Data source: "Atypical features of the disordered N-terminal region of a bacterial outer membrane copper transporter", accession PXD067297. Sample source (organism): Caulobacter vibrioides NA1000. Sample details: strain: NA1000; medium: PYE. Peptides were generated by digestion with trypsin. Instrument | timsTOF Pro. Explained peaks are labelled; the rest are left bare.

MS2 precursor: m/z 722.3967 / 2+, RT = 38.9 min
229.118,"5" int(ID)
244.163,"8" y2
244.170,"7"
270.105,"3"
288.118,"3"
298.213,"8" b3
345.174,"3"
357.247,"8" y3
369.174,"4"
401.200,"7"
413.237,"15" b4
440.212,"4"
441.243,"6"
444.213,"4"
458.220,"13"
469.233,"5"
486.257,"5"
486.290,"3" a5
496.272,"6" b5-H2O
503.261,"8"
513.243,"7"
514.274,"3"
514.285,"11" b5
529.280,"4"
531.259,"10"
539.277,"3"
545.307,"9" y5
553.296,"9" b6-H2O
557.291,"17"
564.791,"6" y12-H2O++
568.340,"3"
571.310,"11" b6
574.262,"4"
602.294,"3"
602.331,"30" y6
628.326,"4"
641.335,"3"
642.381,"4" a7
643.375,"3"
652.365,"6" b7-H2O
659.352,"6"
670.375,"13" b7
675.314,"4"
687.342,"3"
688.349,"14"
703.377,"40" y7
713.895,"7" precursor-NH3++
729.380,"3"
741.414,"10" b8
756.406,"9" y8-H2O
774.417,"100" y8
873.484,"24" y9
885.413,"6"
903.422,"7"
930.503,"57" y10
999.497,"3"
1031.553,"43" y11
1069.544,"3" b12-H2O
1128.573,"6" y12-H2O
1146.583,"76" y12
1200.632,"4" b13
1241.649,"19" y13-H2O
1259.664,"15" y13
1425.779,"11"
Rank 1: ALIDTGVATGGMIPK
Estimated probability: 99%
PTMs: none
Molecular formula: C63H110N16O20S
Monoisotopic mass: 1442.7803 Da
Taxon: Caulobacter vibrioides
Observed mass: 1442.779 Da